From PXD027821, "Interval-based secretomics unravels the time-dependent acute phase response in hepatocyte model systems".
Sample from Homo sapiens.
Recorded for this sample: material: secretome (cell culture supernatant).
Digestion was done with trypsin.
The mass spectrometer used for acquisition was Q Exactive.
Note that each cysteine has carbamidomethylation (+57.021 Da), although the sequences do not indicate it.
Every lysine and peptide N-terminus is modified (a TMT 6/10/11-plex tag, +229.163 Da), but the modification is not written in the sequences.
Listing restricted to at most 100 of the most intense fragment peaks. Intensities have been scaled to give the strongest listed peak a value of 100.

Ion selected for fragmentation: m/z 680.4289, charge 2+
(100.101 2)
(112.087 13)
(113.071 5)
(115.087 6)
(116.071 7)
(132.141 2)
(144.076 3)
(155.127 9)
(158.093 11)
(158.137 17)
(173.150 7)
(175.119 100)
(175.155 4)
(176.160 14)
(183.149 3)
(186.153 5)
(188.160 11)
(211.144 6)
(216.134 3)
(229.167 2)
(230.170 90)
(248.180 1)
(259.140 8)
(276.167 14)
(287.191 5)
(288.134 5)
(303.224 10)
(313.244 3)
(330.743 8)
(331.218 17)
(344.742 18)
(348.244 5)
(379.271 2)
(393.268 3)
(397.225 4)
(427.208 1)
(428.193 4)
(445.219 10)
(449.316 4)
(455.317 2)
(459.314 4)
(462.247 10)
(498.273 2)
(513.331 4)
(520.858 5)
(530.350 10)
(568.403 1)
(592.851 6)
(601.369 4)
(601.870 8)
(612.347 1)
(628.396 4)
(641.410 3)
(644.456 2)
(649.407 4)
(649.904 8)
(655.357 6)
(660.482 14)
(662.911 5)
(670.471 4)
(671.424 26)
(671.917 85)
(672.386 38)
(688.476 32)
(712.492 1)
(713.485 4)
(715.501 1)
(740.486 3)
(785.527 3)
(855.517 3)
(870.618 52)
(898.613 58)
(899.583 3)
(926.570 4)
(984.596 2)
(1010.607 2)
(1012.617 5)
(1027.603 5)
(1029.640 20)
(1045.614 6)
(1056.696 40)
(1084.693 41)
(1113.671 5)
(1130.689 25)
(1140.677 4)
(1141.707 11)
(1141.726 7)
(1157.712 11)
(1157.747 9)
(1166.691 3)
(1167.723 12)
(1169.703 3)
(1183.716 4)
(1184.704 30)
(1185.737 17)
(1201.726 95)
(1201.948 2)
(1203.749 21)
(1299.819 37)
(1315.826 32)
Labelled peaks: 175.119: y1 +R, 276.167: y2 +T, 462.247: y3 +W, 672.386: y5 +PI, 1029.640: y6 +K, 331.218: b1 +T, 688.476: b2 +K, 785.527: b3 +P, 898.613: b4 +I, 1084.693: b5 +W, 1185.737: b6 +T, 158.093: y1-NH3, 259.140: y2-NH3, 445.219: y3-NH3, 655.357: y5-NH3, 1012.617: y6-NH3, 670.471: b2-H2O, 1167.723: b6-H2O, 303.224: a1, 660.482: a2, 870.618: a4, 1056.696: a5, 1157.747: a6, 671.424: parent-H2O^2, 671.917: parent-NH3^2, 183.149: int(PI-CO), 211.144: int(PI), 288.134: int(WT), 397.225: int(PIW), 455.317: int(KP), 498.273: int(PIWT), 568.403: int(KPI), 112.087: R-NH3 immonium, 230.170: whole tag
Peptide candidates:
#1 TKPIWTR: 0.99
PTMs: only the fixed ones; Elemental formula: C58[13C]8H108N14[15N]2O14; Error: -0.6 ppm; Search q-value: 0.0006; Stretches of unproven order: none